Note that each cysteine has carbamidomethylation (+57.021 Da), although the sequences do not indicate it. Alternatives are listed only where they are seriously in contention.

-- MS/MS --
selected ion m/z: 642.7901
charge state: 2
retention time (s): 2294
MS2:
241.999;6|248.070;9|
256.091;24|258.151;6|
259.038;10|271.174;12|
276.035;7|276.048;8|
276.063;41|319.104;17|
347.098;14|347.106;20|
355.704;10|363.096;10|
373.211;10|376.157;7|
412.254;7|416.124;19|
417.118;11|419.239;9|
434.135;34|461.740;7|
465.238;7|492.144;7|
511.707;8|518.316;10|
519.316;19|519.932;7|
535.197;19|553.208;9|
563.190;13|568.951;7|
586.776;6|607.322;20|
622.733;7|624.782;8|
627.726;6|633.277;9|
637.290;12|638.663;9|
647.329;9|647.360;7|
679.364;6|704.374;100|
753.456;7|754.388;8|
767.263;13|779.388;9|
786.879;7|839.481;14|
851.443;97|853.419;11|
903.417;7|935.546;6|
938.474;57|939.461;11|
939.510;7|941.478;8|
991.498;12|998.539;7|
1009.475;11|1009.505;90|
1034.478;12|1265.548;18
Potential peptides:
1) DCASFGEVMLR, secure
Chemical formula: C53H85N15O18S2 | Intensity explained: 55% | Bonds covered: 7 of 10 | Protein: 2-dehydro-3-deoxygluconokinase (CCNA_01563, A0A0H3C7R2) | Residues: 17-27 | Protein's organism: Caulobacter vibrioides | Neutral mass: 1283.566 Da | Cleavage: one end was not made by the enzyme | Residues the ladder does not order: D1-C2, M9-R11
Peaks accounted for: y3 +MLR = 419.239; y4 +V = 518.316; y5 +E = 647.360; y6 +G = 704.374; y7 +F = 851.443; y8 +S = 938.474; y9 +A = 1009.505; b2 +DC = 276.063; b3 +A = 347.106; b4 +S = 434.135; b7 +FGE = 767.263; y2-NH3 = 271.174; y9-H2O = 991.498; b4-H2O = 416.124; b5-H2O = 563.190; a2 = 248.070; a3 = 319.104

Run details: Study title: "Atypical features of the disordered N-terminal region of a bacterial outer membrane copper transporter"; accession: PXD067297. The analysed material came from Caulobacter vibrioides NA1000. Conditions of this sample: strain: NA1000; medium: PYE. Cleavage enzyme: trypsin. MS used: timsTOF Pro.